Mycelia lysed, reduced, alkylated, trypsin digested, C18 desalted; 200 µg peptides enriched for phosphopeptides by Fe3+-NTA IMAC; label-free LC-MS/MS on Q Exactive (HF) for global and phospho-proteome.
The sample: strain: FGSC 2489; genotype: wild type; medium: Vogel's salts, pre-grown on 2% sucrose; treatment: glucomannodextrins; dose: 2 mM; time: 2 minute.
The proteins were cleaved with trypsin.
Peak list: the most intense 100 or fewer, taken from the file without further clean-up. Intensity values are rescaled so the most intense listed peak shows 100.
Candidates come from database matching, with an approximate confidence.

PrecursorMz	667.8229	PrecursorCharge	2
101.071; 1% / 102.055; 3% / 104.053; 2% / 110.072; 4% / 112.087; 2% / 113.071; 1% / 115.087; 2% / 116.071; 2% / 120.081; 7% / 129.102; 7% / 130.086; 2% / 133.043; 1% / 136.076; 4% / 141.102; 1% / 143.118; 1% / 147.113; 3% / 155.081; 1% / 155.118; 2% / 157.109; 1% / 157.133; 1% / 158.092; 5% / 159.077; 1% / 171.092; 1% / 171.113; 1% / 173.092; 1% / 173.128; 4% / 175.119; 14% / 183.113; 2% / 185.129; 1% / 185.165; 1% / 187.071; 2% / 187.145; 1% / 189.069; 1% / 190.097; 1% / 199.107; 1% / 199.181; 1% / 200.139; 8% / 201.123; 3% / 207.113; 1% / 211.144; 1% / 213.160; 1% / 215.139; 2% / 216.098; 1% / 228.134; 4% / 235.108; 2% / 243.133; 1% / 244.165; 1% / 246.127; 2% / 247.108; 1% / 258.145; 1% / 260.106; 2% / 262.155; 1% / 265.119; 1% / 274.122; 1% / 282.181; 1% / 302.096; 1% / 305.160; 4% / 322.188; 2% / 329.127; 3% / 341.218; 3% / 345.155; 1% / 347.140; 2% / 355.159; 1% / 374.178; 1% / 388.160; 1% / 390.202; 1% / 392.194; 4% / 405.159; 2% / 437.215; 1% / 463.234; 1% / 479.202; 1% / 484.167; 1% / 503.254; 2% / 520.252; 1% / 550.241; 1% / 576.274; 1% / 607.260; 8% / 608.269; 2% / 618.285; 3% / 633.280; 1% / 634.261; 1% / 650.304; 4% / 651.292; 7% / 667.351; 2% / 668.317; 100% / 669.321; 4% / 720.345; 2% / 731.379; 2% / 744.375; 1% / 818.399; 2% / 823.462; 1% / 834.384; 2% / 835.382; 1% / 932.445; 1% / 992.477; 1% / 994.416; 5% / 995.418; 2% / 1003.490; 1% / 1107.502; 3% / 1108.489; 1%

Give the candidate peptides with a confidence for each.
NLLC[Carbamidomethyl]NIGASGC[Carbamidomethyl]R 99%

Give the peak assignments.
- y1+, 175.119
- y4+, 479.202
- y5+, 550.241
- y6+, 607.260
- y7+, 720.345
- y8+, 834.384
- y9+, 994.416
- y10+, 1107.502
- b2+, 228.134
- b3+, 341.218
- y1-H2O+, 157.109
- y1-NH3+, 158.092
- a2+, 200.139
- GAS internal, 216.098
- immonium R-NH3, 112.087
- immonium C(cam), 133.043
- y6+ isotope, 608.269
- y8+ isotope, 835.382
- y9+ isotope, 995.418

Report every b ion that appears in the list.
b2 and b3.

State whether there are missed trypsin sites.
None.

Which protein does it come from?
Glucoamylase (gla-1, P14804), residues 51 to 62.